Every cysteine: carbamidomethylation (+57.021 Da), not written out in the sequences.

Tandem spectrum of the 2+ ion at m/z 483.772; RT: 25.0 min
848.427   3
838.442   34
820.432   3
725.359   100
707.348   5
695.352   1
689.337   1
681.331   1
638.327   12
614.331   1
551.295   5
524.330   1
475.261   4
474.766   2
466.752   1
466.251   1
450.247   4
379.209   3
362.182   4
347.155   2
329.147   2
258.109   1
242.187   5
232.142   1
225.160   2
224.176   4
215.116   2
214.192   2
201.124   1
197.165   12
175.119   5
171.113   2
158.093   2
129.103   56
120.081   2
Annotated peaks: y1 = 175.12 | y2 = 232.14 | y3 = 379.21 | y4 = 450.25 | y5 = 551.30 | y6 = 638.33 | y7 = 725.36 | y8 = 838.44 | b2 = 242.19 | y1-NH3 = 158.09 | y2-NH3 = 215.12 | y3-NH3 = 362.18 | y7-H2O = 707.35 | y8-H2O = 820.43 | b2-H2O = 224.18 | b2-NH3 = 225.16 | a2 = 214.19 | parent-H2O 2+ = 474.77 | parent-NH3 2+ = 475.26 | IS internal = 201.12 | SSTA internal = 347.16 | F immonium = 120.08
Leading candidate: KISSTAFGR
P(correct): 99%
Competing matches: n/a
Modified residues: none; Chemical formula: C42H71N13O13; Bond coverage: 8 of 8; Protein: Rab11 family-interacting protein 4 (RAB11FIP4, Q86YS3); Residues: 302-310; Measured neutral mass: 965.529 Da; Order taken from the database: none

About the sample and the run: This one is from Homo sapiens. Proteolysis: trypsin. Fragmented by HCD.